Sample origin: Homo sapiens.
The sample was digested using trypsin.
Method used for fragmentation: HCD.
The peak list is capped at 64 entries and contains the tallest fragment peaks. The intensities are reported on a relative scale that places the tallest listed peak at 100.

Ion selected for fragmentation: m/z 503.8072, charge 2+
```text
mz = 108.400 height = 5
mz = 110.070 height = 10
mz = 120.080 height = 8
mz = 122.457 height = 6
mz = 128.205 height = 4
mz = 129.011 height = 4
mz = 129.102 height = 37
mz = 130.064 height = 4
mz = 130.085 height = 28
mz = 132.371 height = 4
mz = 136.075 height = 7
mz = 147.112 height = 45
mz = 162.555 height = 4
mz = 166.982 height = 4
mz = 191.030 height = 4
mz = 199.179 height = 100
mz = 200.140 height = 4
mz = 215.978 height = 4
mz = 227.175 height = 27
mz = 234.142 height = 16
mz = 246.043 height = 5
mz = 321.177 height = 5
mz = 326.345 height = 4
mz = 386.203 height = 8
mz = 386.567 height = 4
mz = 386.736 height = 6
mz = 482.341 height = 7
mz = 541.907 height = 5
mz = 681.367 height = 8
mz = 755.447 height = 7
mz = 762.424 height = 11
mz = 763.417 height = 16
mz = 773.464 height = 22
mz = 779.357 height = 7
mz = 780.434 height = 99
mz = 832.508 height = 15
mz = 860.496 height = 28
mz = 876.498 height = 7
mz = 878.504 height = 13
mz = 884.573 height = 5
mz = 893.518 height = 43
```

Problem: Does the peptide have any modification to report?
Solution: None to report.

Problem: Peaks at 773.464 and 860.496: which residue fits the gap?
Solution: Difference 87.032, in line with serine (S) (residue mass 87.032).

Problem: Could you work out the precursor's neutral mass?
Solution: Result 1005.600 Da; calc: (m/z − 1.00728) × 2.

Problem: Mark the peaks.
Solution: 147.11 = y1 | 234.14 = y2 | 321.18 = y3 | 681.37 = y6 | 780.43 = y7 | 893.52 = y8 | 227.18 = b2 | 482.34 = b4 | 773.46 = b7 | 860.50 = b8 | 129.10 = y1-H2O | 130.09 = y1-NH3 | 762.42 = y7-H2O | 876.50 = y8-NH3 | 755.45 = b7-H2O | 199.18 = a2 | 120.08 = imm(F)

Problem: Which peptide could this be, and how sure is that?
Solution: {"LIVRFGSSK": 0.99}